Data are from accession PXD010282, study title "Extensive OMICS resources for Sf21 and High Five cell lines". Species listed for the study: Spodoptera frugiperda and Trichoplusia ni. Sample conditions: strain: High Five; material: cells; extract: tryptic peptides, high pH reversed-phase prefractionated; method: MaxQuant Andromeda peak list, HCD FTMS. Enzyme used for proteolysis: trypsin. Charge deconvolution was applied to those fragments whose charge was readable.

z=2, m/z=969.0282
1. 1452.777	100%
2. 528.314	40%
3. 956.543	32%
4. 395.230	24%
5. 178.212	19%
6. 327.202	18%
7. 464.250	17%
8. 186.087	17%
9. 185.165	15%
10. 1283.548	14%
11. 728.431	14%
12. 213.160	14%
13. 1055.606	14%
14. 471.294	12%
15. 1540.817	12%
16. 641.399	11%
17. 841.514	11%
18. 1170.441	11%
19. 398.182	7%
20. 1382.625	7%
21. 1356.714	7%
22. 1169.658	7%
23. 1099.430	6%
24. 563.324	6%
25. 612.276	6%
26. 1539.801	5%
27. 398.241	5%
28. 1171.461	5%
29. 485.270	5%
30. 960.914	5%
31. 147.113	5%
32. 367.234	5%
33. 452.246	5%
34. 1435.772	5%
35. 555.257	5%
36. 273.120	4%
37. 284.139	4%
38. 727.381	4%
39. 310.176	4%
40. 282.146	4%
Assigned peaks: y1 +K = 147.11, y4 +PNI = 471.29, y5 +G = 528.31, y6 +I = 641.40, y7 +S = 728.43, y8 +L = 841.51, y9 +D = 956.54, y10 +V = 1055.61, y11 +N = 1169.66, y13 +PW = 1452.78, y14 +S = 1539.80, b2 +IV = 213.16, b3 +N = 327.20, b4 +A = 398.24, b5 +S = 485.27, y13-NH3 = 1435.77, b3-NH3 = 310.18, a2 = 185.17, internal-NA = 186.09, internal-NAS = 273.12, internal-PW = 284.14, internal-PWN = 398.18, internal-PWNVD = 612.28
Putative IDs:
- IVNASPWNVDLSIGPNIK | 99%
PTMs: none | Chemical formula: C88H141N23O26 | Explained intensity: 70% | Backbone bonds with an ion: 13 of 17 | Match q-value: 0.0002 | Order not shown by the fragments: I1-V2, P6-W7, P15-I17